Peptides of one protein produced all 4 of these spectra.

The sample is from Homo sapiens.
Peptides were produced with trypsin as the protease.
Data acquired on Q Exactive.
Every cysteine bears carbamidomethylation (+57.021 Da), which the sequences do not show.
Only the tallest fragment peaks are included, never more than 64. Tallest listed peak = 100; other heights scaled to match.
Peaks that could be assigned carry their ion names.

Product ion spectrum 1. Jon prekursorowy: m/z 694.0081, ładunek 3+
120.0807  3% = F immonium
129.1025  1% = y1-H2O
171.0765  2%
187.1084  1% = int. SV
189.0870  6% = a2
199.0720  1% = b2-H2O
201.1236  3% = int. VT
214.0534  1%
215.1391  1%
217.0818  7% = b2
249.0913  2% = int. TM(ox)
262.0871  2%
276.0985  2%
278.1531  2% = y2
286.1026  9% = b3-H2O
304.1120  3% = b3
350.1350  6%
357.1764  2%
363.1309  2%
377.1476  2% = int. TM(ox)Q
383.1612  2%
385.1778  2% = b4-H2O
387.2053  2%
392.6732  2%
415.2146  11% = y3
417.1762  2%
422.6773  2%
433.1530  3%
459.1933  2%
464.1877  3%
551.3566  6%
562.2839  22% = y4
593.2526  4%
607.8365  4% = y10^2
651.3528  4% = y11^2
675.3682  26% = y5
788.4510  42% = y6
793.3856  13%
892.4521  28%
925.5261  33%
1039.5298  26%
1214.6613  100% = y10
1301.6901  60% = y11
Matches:
* SESVTM(ox)QSPTDILLFHMK (prob. 0.99)

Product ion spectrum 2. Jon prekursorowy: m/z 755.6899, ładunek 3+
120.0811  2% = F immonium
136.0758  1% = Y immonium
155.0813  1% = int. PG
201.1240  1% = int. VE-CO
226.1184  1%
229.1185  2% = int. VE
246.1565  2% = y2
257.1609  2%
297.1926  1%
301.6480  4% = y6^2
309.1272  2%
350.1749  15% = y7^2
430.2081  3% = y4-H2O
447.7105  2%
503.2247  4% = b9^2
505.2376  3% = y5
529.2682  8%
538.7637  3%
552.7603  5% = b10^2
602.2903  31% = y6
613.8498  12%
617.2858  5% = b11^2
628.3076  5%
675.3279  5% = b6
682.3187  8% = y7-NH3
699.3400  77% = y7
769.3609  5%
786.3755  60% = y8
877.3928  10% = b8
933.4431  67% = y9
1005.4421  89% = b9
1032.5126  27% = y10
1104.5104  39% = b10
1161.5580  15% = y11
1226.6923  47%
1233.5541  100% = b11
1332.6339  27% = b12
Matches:
* YGGLHFSDQVEVFSPPGSDRA (prob. 0.99)

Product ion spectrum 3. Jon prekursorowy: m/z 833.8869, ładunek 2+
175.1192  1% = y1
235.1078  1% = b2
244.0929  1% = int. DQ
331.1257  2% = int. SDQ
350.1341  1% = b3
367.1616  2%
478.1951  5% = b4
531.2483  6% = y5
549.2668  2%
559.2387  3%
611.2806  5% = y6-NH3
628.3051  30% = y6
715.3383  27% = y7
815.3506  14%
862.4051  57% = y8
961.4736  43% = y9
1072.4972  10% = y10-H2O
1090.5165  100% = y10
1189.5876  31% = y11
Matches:
* FSDQVEVFSPPGSDR (prob. 0.99)

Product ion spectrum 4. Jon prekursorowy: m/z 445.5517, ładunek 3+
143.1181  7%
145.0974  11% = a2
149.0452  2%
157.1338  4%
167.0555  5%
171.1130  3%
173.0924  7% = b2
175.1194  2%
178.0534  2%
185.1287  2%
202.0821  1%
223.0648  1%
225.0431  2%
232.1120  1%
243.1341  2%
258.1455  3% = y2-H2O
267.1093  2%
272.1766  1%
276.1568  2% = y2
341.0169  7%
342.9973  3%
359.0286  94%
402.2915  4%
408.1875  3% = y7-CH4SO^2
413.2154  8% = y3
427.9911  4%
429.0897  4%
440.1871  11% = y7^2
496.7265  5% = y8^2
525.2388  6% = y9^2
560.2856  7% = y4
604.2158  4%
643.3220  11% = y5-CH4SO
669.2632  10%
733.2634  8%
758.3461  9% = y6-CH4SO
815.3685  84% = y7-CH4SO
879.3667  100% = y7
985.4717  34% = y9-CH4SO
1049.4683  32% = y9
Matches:
* TAIGIGDM(ox)FHEK (prob. 0.99)

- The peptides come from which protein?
  Collagen alpha-2(VI) chain (COL6A2, P12110).

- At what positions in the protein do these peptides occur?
  SESVTMQSPTDILLFHMK (54-71), YGGLHFSDQVEVFSPPGSDRA (96-116), FSDQVEVFSPPGSDR (101-115), TAIGIGDMFHEK (755-766).

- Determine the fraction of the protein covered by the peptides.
  5% coverage, from 51 of 1019 residues.